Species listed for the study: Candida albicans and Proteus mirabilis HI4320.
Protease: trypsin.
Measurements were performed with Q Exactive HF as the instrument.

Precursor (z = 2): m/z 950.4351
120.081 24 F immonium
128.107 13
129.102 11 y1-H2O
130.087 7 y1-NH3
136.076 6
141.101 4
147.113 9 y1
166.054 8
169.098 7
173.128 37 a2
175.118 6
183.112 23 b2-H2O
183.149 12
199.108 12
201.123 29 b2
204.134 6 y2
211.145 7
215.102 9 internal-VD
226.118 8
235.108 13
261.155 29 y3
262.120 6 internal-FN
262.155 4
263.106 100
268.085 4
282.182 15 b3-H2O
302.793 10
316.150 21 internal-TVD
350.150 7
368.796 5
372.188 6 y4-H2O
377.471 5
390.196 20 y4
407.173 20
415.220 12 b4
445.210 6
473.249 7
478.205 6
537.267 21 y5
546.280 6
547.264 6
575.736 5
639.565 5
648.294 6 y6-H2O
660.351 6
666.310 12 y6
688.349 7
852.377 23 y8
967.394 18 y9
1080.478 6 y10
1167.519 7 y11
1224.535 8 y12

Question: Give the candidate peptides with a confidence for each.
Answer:
1) VTVDFNGSIDGEEFEGGK, probability 0.99